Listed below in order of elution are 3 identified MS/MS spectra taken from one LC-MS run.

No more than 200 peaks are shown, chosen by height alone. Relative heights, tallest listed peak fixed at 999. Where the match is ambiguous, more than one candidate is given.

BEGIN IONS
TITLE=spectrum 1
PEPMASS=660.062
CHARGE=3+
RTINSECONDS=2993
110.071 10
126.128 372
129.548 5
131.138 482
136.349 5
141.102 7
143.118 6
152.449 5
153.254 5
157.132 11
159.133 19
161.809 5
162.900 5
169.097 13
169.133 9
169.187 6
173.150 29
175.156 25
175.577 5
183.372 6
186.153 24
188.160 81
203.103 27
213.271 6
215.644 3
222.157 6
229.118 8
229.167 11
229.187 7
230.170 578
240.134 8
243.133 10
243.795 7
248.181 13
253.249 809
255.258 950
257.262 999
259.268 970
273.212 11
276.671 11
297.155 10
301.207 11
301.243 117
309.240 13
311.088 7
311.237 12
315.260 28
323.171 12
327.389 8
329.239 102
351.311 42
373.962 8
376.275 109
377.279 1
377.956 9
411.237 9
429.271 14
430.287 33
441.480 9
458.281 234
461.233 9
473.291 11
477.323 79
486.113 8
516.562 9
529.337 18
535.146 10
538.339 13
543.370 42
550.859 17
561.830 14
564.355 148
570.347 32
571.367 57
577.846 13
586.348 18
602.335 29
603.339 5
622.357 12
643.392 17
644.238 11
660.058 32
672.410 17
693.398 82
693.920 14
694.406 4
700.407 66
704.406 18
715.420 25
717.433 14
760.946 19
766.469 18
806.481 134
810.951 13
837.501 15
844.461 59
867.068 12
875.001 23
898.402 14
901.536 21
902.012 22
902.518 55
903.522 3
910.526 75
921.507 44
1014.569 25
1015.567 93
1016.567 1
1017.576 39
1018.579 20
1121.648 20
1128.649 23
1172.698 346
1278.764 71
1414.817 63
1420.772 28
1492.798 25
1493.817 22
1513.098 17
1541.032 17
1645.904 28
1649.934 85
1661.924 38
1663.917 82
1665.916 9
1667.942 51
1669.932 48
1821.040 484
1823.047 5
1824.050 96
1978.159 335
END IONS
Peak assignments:
126.13	reporter ion
131.14	reporter ion
230.17	tag ion
301.24	a1
329.24	b1
376.28	y1
377.28	y1 13C
430.29	a2
458.28	b2
477.32	y2
529.34	b5^2+
543.37	a3
564.36	y3
571.37	b3
577.85	b6-H2O^2+
602.34	EK(+229.16)D internal
603.34	EK(+229.16)D internal 13C
643.39	b7^2+
660.06	p^3+
672.41	a4
693.40	y4
694.41	y4 13C
700.41	b4
704.41	y8^2+
715.42	IEK(+229.16)D internal
760.95	y9^2+
806.48	y5
921.51	y6
1172.70	b6
1278.76	y7
1414.82	b8
1649.93	y10
1978.16	p
Proposed sequence: (+229.16)-VEIEK(+229.16)DLESTK(+229.16) 99%
Modified residues: a TMT 6/10/11-plex tag on the N-terminus, a TMT 6/10/11-plex tag on K5 and a TMT 6/10/11-plex tag on K11; Protein's organism: Pisum sativum

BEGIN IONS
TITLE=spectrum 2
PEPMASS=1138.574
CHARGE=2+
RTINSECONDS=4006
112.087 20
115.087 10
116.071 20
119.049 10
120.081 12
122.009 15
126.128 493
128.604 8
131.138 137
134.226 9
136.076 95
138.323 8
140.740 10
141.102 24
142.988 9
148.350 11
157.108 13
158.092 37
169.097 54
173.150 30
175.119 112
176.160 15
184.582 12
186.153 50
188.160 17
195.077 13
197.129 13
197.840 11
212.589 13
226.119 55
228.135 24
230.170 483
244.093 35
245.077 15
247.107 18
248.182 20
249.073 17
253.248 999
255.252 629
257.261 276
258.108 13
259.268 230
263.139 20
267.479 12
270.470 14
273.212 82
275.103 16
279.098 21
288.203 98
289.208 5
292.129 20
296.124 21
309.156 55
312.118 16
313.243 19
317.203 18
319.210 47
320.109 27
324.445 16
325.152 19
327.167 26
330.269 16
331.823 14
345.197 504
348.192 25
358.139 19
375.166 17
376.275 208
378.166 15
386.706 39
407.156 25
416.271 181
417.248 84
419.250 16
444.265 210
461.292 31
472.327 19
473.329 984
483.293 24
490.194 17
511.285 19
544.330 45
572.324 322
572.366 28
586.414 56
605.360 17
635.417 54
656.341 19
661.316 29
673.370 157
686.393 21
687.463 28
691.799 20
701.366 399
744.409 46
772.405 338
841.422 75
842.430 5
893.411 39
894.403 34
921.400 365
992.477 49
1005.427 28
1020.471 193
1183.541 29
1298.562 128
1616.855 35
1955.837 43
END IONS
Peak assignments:
126.13	reporter ion
131.14	reporter ion
136.08	immonium Y
228.14	VQ internal
230.17	tag ion
244.09	DQ internal
249.07	C[+45.9877]V internal
258.11	QE internal
263.14	VY internal
279.10	YD internal
292.13	QY internal
317.20	a1
320.11	AC[+45.9877]V internal
345.20	b1
376.28	y1
378.17	VYD internal
407.16	YDQ internal
416.27	a2
444.27	b2
473.33	y2
544.33	a3
572.32	b3
586.41	y3
673.37	a4
687.46	y4
701.37	b4
744.41	a5
772.41	b5
893.41	a6
921.40	b6
992.48	a7
1020.47	b7
1183.54	b8
1298.56	b9
Proposed sequence: [+229.1629]-DVQEAC[+45.9877]VYDQYTLPK[+229.1629] 90%

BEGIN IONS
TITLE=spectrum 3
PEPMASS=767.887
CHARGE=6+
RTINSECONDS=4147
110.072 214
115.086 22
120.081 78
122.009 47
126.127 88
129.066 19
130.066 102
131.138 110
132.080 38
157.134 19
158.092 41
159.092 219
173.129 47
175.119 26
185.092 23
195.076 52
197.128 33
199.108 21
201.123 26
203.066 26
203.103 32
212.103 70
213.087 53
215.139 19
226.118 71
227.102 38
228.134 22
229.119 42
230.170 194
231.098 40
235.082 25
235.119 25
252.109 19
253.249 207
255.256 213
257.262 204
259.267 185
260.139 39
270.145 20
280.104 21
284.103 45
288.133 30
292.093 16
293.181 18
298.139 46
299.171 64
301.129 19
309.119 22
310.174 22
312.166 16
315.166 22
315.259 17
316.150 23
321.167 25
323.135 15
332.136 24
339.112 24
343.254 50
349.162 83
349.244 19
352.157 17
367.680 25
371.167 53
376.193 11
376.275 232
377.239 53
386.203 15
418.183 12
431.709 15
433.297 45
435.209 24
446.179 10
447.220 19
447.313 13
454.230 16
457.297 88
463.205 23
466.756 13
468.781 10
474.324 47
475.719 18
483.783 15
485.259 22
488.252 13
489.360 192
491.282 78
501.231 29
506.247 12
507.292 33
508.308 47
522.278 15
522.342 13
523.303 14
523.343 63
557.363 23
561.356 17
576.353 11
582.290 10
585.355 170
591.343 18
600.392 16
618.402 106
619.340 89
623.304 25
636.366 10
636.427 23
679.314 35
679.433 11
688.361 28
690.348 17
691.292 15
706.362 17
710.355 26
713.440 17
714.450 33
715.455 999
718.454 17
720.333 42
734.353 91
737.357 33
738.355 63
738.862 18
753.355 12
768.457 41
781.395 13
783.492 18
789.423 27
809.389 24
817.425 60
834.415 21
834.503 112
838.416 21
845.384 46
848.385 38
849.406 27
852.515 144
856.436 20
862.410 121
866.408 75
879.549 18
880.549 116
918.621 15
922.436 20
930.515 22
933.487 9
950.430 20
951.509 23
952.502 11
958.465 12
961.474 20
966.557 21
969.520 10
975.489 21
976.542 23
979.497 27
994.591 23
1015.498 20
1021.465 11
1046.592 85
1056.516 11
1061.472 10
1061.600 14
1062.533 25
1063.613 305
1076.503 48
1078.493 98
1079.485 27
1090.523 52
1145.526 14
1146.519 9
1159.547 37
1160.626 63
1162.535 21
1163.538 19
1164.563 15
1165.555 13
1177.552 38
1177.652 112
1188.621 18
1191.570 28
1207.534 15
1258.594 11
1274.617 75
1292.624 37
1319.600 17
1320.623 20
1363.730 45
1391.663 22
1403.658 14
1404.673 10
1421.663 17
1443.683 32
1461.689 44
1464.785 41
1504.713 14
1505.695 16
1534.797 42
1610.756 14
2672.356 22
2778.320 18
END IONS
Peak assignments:
110.07	immonium H
126.13	reporter ion
129.07	AG internal
131.14	reporter ion
159.09	immonium W
173.13	SI-CO internal
185.09	PD-CO internal
197.13	LT-H2O internal
199.11	EP-CO internal
201.12	SI internal
203.07	DS internal
203.10	TE-CO internal
212.10	NP internal
213.09	PD internal
215.14	LT internal
227.10	EP internal
228.13	IN internal
229.12	LD internal
230.17	tag ion
231.10	TE internal
235.12	HP internal
252.11	NH internal
260.14	TW-CO internal
288.13	TW internal
298.14	LDS-H2O internal
299.17	INA internal
301.13	WN internal
315.17	SIN internal
315.26	a1
316.15	LDS internal
343.25	b1
349.16	PNH internal
376.28	y1
386.20	SINA internal
457.30	b2
463.21	NPNH internal
483.78	y6^2+
489.36	y2
506.25	PDHR internal
522.28	HRVE internal
523.30	y7-H2O^2+
557.36	a3
585.36	b3
600.39	y3-H2O
618.40	y3
706.36	a4
715.46	y4
734.35	b4
834.42	a5
834.50	y5-H2O
845.38	b5-NH3
852.52	y5
862.41	b5
958.47	b6-NH3
966.56	y6
975.49	b6
1046.59	y7-NH3
1062.53	a7
1063.61	y7
1090.52	b7
1159.55	b8-H2O
1160.63	y8-NH3
1177.55	b8
1177.65	y8
1363.73	y9
1464.79	y10
2778.32	b23-NH3
Proposed sequence: [+229.1629]-LNQC[+45.9877]QLDSINALEPDHRVESEAGLTETWNPNHPELK[+229.1629] 90%

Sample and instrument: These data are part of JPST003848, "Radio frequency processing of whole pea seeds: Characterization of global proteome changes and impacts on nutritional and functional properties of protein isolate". Sample organism: Lathyrus oleraceus subsp. oleraceus. Conditions of this sample: material: seed protein isolate. Digest: trypsin. Instrument used: Q Exactive.